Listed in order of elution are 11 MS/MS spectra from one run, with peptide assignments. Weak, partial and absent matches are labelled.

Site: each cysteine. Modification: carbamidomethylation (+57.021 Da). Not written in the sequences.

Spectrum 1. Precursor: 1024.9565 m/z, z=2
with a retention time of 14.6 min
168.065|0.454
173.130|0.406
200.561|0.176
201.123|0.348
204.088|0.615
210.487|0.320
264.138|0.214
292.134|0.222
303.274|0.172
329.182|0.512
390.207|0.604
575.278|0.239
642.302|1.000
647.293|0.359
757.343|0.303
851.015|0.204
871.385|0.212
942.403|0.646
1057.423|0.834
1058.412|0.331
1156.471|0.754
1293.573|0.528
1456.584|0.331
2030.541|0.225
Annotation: 390.207 is y3; 642.302 is y5; 942.403 is y8; 1057.423 is y9; 1293.573 is y11; 647.293 is y11(2+); 201.123 is b2; 329.182 is b3; 575.278 is b5-H2O; 173.130 is a2
Top candidate: SIQYTYHVDANDHDQSR
ID confidence: 0.90
Chemical formula: C86H125N27O32; Theoretical neutral mass: 2047.8984 Da; Matched intensity: 55%; Bonds covered: 7 of 16

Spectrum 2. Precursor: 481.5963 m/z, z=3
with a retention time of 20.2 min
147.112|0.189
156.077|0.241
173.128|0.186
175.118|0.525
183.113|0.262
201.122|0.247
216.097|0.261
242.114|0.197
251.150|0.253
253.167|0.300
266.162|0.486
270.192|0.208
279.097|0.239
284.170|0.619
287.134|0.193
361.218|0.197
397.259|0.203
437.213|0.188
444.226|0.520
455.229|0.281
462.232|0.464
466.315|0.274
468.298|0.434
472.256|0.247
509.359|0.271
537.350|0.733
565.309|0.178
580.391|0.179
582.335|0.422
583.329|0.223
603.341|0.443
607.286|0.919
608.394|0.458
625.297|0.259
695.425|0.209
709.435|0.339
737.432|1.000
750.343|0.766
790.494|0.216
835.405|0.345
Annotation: none
Top candidate: none found

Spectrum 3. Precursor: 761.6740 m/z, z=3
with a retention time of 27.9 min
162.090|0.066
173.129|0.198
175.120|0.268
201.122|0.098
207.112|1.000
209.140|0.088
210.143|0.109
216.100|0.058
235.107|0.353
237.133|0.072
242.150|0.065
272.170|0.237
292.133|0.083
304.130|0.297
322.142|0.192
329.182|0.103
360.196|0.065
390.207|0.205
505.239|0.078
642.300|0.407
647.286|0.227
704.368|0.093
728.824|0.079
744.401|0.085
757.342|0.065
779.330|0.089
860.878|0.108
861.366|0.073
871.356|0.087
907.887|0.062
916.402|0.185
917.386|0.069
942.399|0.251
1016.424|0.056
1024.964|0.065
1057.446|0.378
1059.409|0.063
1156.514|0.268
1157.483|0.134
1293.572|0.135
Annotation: 175.120 is y1; 390.207 is y3; 505.239 is y4; 642.300 is y5; 757.342 is y6; 871.356 is y7; 942.399 is y8; 1057.446 is y9; 1156.514 is y10; 1293.572 is y11; 647.286 is y11(2+); 728.824 is y12(2+); 779.330 is y13(2+); 860.878 is y14(2+); 1024.964 is y17(2+); 235.107 is b2; 322.142 is b3; 916.402 is y15-NH3(2+); 1016.424 is y17-NH3(2+); 304.130 is b3-H2O; 207.112 is a2; 216.100 is internal QS; 242.150 is internal IQ; 292.133 is internal QY; 329.182 is internal SIQ
Top candidate: SFSIQYTYHVDANDHDQSR
ID confidence: 0.99
Chemical formula: C98H139N29O35; Theoretical neutral mass: 2281.9988 Da; Matched intensity: 77%; Bonds covered: 15 of 18

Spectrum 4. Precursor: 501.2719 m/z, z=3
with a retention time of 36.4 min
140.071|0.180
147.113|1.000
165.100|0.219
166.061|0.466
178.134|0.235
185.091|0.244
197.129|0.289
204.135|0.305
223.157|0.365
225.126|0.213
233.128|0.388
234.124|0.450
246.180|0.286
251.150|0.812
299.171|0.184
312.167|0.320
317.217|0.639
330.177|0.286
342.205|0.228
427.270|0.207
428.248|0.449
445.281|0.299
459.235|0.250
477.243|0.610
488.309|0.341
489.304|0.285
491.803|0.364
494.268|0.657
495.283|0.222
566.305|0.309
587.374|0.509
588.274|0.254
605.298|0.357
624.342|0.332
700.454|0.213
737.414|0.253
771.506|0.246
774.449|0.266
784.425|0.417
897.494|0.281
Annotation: 147.113 is y1; 317.217 is y3; 445.281 is y4; 784.425 is y7; 897.494 is y8; 330.177 is b4; 477.243 is b5; 605.298 is b6; 428.248 is y4-NH3; 312.167 is b4-H2O; 459.235 is b5-H2O; 588.274 is b6-NH3; 299.171 is internal LQG
Top candidate: KGGSFQLN[Ammonia-loss]ELQGLK
ID confidence: 0.65
Not ruled out: none of these, probability 0.35

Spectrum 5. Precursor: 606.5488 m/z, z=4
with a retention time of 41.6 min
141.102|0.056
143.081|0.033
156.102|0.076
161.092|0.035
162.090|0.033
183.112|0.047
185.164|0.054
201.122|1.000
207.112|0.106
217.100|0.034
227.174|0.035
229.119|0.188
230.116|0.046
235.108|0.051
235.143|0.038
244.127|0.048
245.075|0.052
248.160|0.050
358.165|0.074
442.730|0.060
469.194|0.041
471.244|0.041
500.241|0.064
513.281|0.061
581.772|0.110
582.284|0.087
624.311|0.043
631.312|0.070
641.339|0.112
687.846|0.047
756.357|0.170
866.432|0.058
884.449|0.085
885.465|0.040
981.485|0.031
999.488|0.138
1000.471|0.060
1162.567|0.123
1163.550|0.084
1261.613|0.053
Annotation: none
Top candidate: unassigned

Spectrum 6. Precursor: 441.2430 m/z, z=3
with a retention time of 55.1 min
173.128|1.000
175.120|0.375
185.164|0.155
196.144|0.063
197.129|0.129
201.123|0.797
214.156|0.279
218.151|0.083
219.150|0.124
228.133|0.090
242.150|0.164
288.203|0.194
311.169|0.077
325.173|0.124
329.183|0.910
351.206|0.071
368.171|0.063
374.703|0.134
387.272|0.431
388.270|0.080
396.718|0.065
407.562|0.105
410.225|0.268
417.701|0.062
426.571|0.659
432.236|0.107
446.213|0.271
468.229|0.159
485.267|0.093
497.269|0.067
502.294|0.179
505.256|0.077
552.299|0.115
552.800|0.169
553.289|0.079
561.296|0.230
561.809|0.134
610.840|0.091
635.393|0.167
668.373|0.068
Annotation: 175.120 is y1; 288.203 is y2; 387.272 is y3; 497.269 is y9(2+); 561.296 is y10(2+); 610.840 is y11(2+); 407.562 is y11(3+); 201.123 is b2; 329.183 is b3; 552.299 is y10-H2O(2+); 552.800 is y10-NH3(2+); 311.169 is b3-H2O; 173.128 is a2; 214.156 is internal QI-CO; 228.133 is internal VQ; 242.150 is internal QI
Top candidate: TVQIAAVVDVIR + a calcium ion in place of two protons (+37.947 Da) (site open)
ID confidence: 0.90

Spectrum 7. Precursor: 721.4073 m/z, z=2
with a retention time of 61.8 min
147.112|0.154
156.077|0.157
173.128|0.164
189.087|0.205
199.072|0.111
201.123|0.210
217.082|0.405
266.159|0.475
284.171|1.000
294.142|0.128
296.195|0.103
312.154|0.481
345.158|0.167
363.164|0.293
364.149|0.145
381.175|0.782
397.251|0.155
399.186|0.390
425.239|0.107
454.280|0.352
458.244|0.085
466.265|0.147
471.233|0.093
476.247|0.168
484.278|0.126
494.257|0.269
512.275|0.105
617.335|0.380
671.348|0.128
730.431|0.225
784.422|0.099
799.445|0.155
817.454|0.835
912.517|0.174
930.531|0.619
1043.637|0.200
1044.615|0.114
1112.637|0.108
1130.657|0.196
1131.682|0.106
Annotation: 147.112 is y1; 284.171 is y2; 617.335 is y5; 730.431 is y6; 266.159 is y2-H2O
Top candidate: WLRQQLVYAHK
ID confidence: 0.25
Not ruled out: IISIDT[Dehydrated]SSLRAAGR, probability 0.05; IISIDTS[Dehydrated]SLRAAGR, probability 0.05; IISID[Dehydrated]TSSLRAAGR, probability 0.05; none of these, probability 0.60

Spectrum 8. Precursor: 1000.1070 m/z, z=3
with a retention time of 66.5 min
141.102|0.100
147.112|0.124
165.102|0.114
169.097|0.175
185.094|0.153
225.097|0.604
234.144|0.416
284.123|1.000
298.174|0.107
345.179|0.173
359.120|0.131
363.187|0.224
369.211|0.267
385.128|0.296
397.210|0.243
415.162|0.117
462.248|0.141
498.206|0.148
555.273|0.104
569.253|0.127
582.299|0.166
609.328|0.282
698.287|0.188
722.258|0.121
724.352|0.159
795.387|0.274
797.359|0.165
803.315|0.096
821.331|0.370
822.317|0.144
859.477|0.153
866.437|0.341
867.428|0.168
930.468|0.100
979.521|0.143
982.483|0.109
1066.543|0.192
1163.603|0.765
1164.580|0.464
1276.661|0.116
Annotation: 147.112 is y1; 234.144 is y2; 363.187 is y3; 462.248 is y4; 609.328 is y5; 724.352 is y6; 795.387 is y7; 866.437 is y8; 979.521 is y9; 1066.543 is y10; 1163.603 is y11; 582.299 is y11(2+); 1276.661 is y12; 225.097 is b2; 385.128 is b3; 498.206 is b4; 569.253 is b5; 722.258 is b6; 821.331 is b7; 345.179 is y3-H2O; 803.315 is b7-H2O; 141.102 is internal PA-CO; 169.097 is internal PA; 284.123 is internal PAD; 298.174 is internal LPS; 359.120 is internal END; 369.211 is internal PSLA; 397.210 is internal PADL; 415.162 is internal MPAD; 555.273 is internal PSLAAD
Top candidate: SHCIAEVENDEMPADLPSLAADFVESK with an aluminium ion in place of three protons (+23.958 Da); the site is not settled
ID confidence: 0.90

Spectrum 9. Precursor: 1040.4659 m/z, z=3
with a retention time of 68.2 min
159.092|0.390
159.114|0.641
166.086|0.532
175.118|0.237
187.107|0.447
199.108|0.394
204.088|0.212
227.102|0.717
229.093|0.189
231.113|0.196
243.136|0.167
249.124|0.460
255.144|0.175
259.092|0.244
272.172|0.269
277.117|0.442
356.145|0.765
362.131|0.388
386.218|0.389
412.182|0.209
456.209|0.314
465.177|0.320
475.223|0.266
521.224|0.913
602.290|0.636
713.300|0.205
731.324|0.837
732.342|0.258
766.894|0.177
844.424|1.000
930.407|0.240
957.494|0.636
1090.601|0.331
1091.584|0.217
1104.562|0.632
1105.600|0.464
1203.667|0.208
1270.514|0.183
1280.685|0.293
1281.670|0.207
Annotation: 175.118 is y1; 272.172 is y2; 386.218 is y3; 602.290 is y5; 731.324 is y6; 844.424 is y7; 957.494 is y8; 1104.562 is y9; 187.107 is b2; 255.144 is y2-NH3; 159.114 is a2
Top candidate: SVTDEDGPETHFDELEDVFLLETDNPR
ID confidence: 0.90
Chemical formula: C134H199N33O53; Theoretical neutral mass: 3118.3891 Da; Matched intensity: 37%; Bonds covered: 9 of 26

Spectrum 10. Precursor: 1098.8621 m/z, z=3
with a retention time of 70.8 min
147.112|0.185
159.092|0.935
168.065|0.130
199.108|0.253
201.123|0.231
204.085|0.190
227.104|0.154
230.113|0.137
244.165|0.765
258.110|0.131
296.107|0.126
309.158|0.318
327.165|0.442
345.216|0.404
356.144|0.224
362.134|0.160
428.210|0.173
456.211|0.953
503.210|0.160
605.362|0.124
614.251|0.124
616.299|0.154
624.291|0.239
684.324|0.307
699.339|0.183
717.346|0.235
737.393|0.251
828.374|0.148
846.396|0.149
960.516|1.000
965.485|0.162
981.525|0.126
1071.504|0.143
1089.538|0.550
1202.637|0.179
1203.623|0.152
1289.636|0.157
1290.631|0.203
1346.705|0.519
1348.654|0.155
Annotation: 147.112 is y1; 244.165 is y2; 345.216 is y3; 605.362 is y5; 960.516 is y8; 1089.538 is y9; 1202.637 is y10; 1346.705 is y12; 684.324 is b6; 965.485 is b9; 201.123 is a2; 199.108 is internal PT; 227.104 is internal EP; 230.113 is internal TQ; 258.110 is internal QE; 309.158 is internal PTQ-H2O; 327.165 is internal PTQ; 356.144 is internal EPE; 456.211 is internal PTQE; 616.299 is internal PEEFL; 717.346 is internal PEEFLT; 159.092 is imm(W)
Top candidate: DLPTQEPALGTTCYASGWGSIEPEEFLTPK
ID confidence: 0.90
Chemical formula: C147H220N34O50S; Theoretical neutral mass: 3293.5438 Da; Matched intensity: 74%; Bonds covered: 10 of 29

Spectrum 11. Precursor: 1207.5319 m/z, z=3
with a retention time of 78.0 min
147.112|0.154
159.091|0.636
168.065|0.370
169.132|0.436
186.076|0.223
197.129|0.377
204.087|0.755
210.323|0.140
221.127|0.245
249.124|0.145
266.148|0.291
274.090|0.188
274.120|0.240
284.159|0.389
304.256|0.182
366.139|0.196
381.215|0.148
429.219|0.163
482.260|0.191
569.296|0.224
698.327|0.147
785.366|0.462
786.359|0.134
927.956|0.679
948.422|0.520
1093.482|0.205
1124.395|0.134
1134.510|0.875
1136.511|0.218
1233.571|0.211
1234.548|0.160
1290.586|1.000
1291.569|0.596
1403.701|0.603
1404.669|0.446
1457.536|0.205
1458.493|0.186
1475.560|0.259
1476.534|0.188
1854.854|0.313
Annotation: 147.112 is y1; 381.215 is y3; 482.260 is y4; 569.296 is y5; 698.327 is y6; 785.366 is y7; 948.422 is y8; 1134.510 is y9; 1233.571 is y10; 1290.586 is y11; 1403.701 is y12; 249.124 is b2; 1124.395 is b9; 1475.560 is b12; 1457.536 is b12-H2O; 1458.493 is b12-NH3; 221.127 is a2; 169.132 is internal PV-CO; 197.129 is internal PV; 266.148 is internal PVS-H2O; 274.120 is internal SW; 284.159 is internal PVS; 159.091 is imm(W)
Top candidate: TFCGENMHM[Oxidation]TSYPVSWSSVIGVWYSESTSFK
ID confidence: 0.50
Not ruled out: TFCGENM[Oxidation]HMTSYPVSWSSVIGVWYSESTSFK, probability 0.35
The site of the modification is ambiguous.

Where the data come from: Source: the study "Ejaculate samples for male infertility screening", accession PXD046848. Sample from Homo sapiens. Conditions of this sample: material: seminal plasma; clinical group: healthy normozoospermic fertile. Proteins were digested with trypsin. The peptides were measured on Q Exactive HF.